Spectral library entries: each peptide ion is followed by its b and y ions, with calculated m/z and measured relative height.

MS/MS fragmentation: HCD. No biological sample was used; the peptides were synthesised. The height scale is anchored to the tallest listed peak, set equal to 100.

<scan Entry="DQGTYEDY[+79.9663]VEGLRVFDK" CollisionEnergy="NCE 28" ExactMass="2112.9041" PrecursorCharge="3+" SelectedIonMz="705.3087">
<mz_values>147.113 244.093 262.140 301.114 402.162 409.208 710.829 775.350 834.483 856.882 907.406 935.917 963.526 1062.594 1305.624 1420.651</mz_values>
<intensity_values>18 54 6 13 4 4 18 20 14 59 22 100 12 5 5 4</intensity_values>
<ion>"y1" "b2" "y2" "b3" "b4" "y3" "y11^2+" "y12^2+" "y7" "y13^2+" "y14^2+" "y15^2+" "y8" "y9" "y10" "y11"</ion>
</scan>

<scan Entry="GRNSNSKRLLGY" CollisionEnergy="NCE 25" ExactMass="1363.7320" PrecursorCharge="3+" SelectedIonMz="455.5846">
<mz_values>182.081 239.103 375.237 415.205 418.753 450.742 507.284 529.248 563.826 576.312 592.336 616.280 621.372 749.467 836.499</mz_values>
<intensity_values>43 30 3 7 10 13 13 17 63 7 100 7 13 7 7</intensity_values>
<ion>"y1" "y2" "y6^2+" "b4" "y7^2+" "b8^2+" "b9^2+" "b5" "b10^2+" "y10^2+" "b11^2+" "b6" "y5" "y6" "y7"</ion>
</scan>

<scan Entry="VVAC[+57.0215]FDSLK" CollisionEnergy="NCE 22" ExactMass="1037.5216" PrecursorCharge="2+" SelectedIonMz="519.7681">
<mz_values>147.113 199.144 270.181 347.229 420.700 430.212 462.256 470.234 609.324 769.355 840.392 939.460</mz_values>
<intensity_values>1 45 6 2 11 1 1 6 5 14 100 7</intensity_values>
<ion>"y1" "b2" "b3" "y3" "y7^2+" "b4" "y4" "y8^2+" "y5" "y6" "y7" "y8"</ion>
</scan>

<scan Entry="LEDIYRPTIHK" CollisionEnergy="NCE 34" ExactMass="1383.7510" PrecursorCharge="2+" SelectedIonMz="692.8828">
<mz_values>147.113 243.134 284.172 358.161 397.256 514.306 571.819 595.356 619.830 636.341 751.457 790.409 914.521 988.510 1027.605 1101.594 1142.632 1238.653 1271.674</mz_values>
<intensity_values>48 33 58 64 5 21 19 15 15 6 12 24 38 48 13 100 56 29 23</intensity_values>
<ion>"y1" "b2" "y2" "b3" "y3" "y8^2+" "y9^2+" "y5" "b10^2+" "y10^2+" "y6" "b6" "y7" "b8" "y8" "b9" "y9" "b10" "y10"</ion>
</scan>

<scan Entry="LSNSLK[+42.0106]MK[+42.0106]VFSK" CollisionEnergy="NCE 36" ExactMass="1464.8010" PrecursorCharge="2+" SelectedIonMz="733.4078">
<mz_values>147.113 201.123 234.145 315.166 381.213 402.198 476.270 480.282 532.812 650.387 781.428 951.533 1064.617 1151.649 1265.692 1352.724</mz_values>
<intensity_values>48 32 61 8 85 6 8 50 5 56 100 98 32 27 8 8</intensity_values>
<ion>"y1" "b2" "y2" "b3" "y3" "b4" "y7^2+" "y4" "y8^2+" "y5" "y6" "y7" "y8" "y9" "y10" "y11"</ion>
</scan>

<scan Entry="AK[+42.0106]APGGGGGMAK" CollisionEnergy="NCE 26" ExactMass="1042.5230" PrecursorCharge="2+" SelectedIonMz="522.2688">
<mz_values>242.150 313.187 366.179 401.697 486.750 577.276 634.298 731.350 802.388</mz_values>
<intensity_values>55 49 8 7 2 2 5 100 56</intensity_values>
<ion>"b2" "b3" "y9^2+" "y10^2+" "y11^2+" "y7" "y8" "y9" "y10"</ion>
</scan>

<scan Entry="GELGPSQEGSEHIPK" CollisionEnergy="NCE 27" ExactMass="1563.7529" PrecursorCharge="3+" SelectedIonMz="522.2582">
<mz_values>147.113 187.071 244.166 300.155 357.177 357.250 448.727 494.309 512.757 556.273 604.799 623.351 633.310 689.852 710.383 767.405 896.447 1024.506 1111.538</mz_values>
<intensity_values>2 30 30 7 5 3 1 2 3 5 54 1 100 61 1 9 7 3 3</intensity_values>
<ion>"y1" "b2" "y2" "b3" "b4" "y3" "y8^2+" "y4" "y9^2+" "y10^2+" "y11^2+" "y5" "y12^2+" "y13^2+" "y6" "y7" "y8" "y9" "y10"</ion>
</scan>

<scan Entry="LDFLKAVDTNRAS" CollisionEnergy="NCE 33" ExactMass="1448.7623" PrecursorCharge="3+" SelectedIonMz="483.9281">
<mz_values>106.050 177.087 229.118 274.643 333.188 376.187 447.231 481.257 489.271 537.799 548.279 611.333 663.306 668.846 688.403 762.374 833.411 961.506 1074.590</mz_values>
<intensity_values>4 1 62 2 7 24 22 91 2 24 60 32 63 50 6 52 100 32 4</intensity_values>
<ion>"y1" "y2" "b2" "y5^2+" "y3" "b3" "y4" "y9^2+" "b4" "y10^2+" "y5" "y11^2+" "y6" "y12^2+" "b6" "y7" "y8" "y9" "y10"</ion>
</scan>

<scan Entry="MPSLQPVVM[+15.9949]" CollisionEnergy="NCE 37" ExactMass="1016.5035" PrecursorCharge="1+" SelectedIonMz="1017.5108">
<mz_values>166.053 229.101 265.122 316.133 429.217 461.243 557.275 654.328 753.396</mz_values>
<intensity_values>65 33 100 76 30 44 43 7 7</intensity_values>
<ion>"y1" "b2" "y2" "b3" "b4" "y4" "b5" "b6" "b7"</ion>
</scan>

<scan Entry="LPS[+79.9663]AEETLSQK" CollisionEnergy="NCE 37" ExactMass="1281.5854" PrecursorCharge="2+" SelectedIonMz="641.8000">
<mz_values>147.113 211.144 275.171 362.203 378.142 475.287 576.335 585.258 705.378 834.420 905.457</mz_values>
<intensity_values>79 38 21 100 11 36 52 38 57 29 34</intensity_values>
<ion>"y1" "b2" "y2" "y3" "b3" "y4" "y5" "y10^2+" "y6" "y7" "y8"</ion>
</scan>